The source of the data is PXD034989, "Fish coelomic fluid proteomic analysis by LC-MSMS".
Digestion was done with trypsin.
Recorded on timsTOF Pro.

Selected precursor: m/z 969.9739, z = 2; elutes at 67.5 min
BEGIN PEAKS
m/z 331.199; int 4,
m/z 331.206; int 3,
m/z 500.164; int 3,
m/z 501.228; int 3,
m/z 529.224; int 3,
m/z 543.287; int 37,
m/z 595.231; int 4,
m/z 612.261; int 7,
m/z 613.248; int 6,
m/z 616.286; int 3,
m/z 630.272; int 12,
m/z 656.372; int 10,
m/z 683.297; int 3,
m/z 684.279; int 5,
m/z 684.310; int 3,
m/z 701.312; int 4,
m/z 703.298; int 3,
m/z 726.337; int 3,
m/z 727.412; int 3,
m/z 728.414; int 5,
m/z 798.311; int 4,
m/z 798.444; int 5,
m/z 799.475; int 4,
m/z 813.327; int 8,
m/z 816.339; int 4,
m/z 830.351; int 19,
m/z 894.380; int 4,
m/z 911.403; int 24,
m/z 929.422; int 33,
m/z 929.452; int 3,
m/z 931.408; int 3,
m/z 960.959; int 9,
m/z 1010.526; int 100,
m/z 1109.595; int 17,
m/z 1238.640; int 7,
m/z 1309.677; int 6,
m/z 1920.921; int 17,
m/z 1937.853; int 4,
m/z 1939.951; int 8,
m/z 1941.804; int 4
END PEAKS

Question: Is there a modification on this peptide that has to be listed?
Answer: No.

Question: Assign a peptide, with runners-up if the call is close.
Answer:
#1 DALDNTAEVPDAALPDGVR (confidence 99%)

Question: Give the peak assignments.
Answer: 331.206 = y3, 501.228 = a5, 529.224 = b5, 543.287 = y5, 612.261 = b6-H2O, 613.248 = b6-NH3, 630.272 = b6, 656.372 = y6, 683.297 = b7-H2O, 684.279 = b7-NH3, 701.312 = b7, 727.412 = y7, 798.444 = y8, 813.327 = b8-NH3, 830.351 = b8, 911.403 = b9-H2O, 929.422 = b9, 960.959 = parent-H2O^2+, 1010.526 = y10, 1109.595 = y11, 1238.640 = y12, 1309.677 = y13

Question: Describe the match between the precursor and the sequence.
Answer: Referenced to the computed m/z of 969.9738, the error is +0.1 ppm.

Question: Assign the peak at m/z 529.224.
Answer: The peak at m/z 529.224 comes from b5, that is, the first 5 residues (DALDN), charge 1+.

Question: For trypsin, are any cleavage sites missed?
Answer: No missed sites.

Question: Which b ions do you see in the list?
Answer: b5, b6, b7, b8 and b9.